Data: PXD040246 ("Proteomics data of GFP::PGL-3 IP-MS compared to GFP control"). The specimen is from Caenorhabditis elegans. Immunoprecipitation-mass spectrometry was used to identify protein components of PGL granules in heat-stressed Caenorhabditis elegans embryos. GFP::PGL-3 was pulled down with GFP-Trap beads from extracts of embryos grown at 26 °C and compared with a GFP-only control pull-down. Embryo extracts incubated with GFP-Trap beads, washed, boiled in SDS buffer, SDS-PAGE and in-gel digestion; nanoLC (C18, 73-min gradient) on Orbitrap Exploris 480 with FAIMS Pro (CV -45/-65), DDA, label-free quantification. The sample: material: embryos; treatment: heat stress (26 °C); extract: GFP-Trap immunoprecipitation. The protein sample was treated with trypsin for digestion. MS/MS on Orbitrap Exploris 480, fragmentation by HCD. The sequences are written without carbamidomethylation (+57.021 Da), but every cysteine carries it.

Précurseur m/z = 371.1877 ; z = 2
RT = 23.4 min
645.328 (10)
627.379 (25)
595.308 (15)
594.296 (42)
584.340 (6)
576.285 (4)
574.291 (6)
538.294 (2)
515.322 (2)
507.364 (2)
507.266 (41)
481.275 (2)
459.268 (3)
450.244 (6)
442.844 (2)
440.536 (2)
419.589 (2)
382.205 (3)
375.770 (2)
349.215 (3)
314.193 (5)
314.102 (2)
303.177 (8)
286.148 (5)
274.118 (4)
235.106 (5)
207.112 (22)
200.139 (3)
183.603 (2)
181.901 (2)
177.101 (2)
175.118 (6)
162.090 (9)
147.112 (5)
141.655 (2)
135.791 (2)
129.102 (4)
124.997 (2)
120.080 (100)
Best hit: FSGFGAR
Confidence: confident
Modifications: none
Molecular formula: C34H48N10O9
Calculated mass: 740.3606 Da
Share of listed intensity explained: 66%
Bond coverage: 5 of 6
From protein: Aminomethyltransferase folate-binding domain-containing protein (CELE_F39H2.3, G5EE11)
Position in protein: 119-125
Order not shown by the fragments: G5-A6
Ion assignments: F immonium (120.08); y1 (175.12); a2 (207.11); b2 (235.11); b3-H2O (274.12); y3-NH3 (286.15); y3 (303.18); y4 (450.24); y5 (507.27); y6-H2O (576.29); y6 (594.30)